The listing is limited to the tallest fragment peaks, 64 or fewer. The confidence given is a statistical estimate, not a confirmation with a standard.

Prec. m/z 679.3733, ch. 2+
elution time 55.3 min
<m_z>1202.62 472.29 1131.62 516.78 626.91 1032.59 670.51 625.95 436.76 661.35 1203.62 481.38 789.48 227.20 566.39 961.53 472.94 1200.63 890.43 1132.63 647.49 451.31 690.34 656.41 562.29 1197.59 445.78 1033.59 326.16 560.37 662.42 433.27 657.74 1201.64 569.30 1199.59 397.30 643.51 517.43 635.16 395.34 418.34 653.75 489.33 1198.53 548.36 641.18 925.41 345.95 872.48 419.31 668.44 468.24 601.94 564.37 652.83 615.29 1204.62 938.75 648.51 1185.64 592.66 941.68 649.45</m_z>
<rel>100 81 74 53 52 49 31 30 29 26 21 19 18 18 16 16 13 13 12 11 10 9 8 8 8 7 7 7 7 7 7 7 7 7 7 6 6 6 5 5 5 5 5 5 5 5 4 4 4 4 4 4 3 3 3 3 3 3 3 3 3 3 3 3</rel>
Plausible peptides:
1. [TMTpro]-QEQVTAAVAH (prob. 99%)
Mods: a TMTpro tag on the N-terminus; Molecular formula: C52[13C]7H97N15[15N]2O19; Precursor error: -0.1 ppm; Bonds covered: 9 of 9; From protein: Calcium homeostasis endoplasmic reticulum protein (CHERP, Q8IWX8); Residues: 128-137; Species: Homo sapiens; Measured neutral mass: 1356.732 Da; Termini: one end was not made by the enzyme; Residues whose order the peaks leave open: none
Peak annotations:
1202.62	b9
1131.62	b8
1032.59	b7
670.51	precursor-H2O^2
1203.62	b9+i
789.48	b4
227.20	y2
961.53	b6
890.43	b5
1132.63	b8+i
690.34	b3
562.29	b2
1033.59	b7+i
326.16	y3
433.27	b1
569.30	y6
397.30	y4
925.41	y9
872.48	b5-H2O
668.44	y7
468.24	y5
1185.64	b9-NH3

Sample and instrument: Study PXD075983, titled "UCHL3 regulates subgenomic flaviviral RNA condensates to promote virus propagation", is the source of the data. Source organism: Homo sapiens. The sample: strain: HEK293; material: streptavidin pulldown of cell lysate; extract: biotinylated proteins (BASU proximity labelling, streptavidin enrichment); mixed conditions: ZIKV sfRNA-BoxB or control RNA motif, Zika virus or mock infection. The enzyme used for digestion was trypsin. Spectra were recorded on Q Exactive HF using CID fragmentation. MS2 resolution: low (0.5 m/z tolerance).